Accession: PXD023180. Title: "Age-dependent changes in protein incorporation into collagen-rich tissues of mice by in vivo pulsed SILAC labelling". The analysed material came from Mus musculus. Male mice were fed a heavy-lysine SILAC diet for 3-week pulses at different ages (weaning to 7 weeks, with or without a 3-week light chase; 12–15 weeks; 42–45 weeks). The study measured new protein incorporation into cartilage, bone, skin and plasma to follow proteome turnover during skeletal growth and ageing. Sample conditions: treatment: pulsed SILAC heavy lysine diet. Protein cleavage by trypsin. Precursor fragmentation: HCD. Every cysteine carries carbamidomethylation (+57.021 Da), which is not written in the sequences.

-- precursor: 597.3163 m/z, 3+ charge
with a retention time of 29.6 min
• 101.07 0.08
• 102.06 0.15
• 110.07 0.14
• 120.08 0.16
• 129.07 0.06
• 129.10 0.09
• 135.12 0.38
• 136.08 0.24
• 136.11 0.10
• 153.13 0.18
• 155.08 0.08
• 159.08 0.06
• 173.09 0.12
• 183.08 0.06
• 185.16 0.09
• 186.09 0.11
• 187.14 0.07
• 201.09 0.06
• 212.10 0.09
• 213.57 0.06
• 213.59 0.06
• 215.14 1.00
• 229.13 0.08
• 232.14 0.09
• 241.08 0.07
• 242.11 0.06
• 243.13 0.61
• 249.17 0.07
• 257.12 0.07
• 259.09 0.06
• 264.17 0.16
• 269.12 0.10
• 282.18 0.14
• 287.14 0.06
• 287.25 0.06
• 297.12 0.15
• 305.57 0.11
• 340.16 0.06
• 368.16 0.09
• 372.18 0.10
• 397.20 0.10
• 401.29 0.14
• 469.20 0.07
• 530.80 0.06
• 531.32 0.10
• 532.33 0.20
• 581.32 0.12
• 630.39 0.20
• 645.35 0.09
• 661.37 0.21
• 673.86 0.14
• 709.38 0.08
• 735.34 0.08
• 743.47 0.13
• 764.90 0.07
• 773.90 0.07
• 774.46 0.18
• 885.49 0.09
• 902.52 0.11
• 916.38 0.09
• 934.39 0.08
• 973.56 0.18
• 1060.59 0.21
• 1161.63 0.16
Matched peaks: [(153.13, "y1"), (282.18, "y2"), (397.20, "y3"), (531.32, "y4"), (630.39, "y5"), (743.47, "y6"), (934.39, "b9"), (135.12, "y1-H2O"), (136.11, "y1-NH3"), (264.17, "y2-H2O"), (916.38, "b9-H2O"), (102.06, "immonium E"), (110.07, "immonium H"), (136.08, "immonium Y")]
Hits:
#1 YGTDHTSATLIVK(+6.02)DEK(+6.02) (prob. 0.90)
Modified residues: a heavy SILAC label on K13 and a heavy SILAC label on K16; Explained intensity: 26%; Protein match: Titin (Ttn, A2ASS6); Protein's organism: Mus musculus; Precursor neutral mass: 1788.927 Da; Residues whose order the peaks leave open: Y1-T9